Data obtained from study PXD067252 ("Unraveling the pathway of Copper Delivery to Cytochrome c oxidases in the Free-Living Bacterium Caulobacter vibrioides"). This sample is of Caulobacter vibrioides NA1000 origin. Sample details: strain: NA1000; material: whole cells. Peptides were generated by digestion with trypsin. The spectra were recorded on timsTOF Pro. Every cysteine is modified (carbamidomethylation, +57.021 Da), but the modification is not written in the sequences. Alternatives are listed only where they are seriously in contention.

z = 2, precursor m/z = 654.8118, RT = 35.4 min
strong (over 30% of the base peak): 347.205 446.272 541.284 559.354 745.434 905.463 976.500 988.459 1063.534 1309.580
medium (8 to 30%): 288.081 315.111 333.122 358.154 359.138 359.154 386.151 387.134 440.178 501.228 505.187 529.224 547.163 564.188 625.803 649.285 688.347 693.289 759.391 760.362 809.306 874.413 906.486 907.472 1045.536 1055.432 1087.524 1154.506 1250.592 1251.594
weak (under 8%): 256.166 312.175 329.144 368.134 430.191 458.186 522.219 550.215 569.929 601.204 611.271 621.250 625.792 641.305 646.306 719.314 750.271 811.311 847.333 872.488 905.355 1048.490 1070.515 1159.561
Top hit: MNSACWLVTAR
Match confidence: almost certain, 99%
Other possibilities: none
Modifications: only the fixed ones | Precursor error: -1.8 ppm | Intensity explained: 43% | Cleavages seen: 7 of 10 | From protein: Methyltransferase (CCNA_03610, A0A0H3CDJ7) | Protein's organism: Caulobacter vibrioides | Precursor neutral mass: 1307.609 Da | Stretches of unproven order: M1-N2, T9-R11
Ions assigned: 745.434 -> y6 | 1063.534 -> y9 | 905.463 -> y7 | 559.354 -> y5 | 976.500 -> y8 | 446.272 -> y4 | 347.205 -> y3 | 333.122 -> b3 | 386.151 -> b4-18 | 315.111 -> b3-18 | 564.188 -> b5 | 547.163 -> b5-17 | 387.134 -> b4-17 | 505.187 -> int(SACW) | 750.271 -> b6 | 1159.561 -> y10-18
Apparently also in the isolation window: ALAANGDVYVNDAFSAAHR/3 at m/z 654.65, with 256.166 -> b3 | 312.175 -> y2 | 541.284 -> y5 | 688.347 -> y6 | 759.391 -> y7 | 874.413 -> y8 | 988.459 -> y9 | 1087.524 -> y10 | 1250.592 -> y11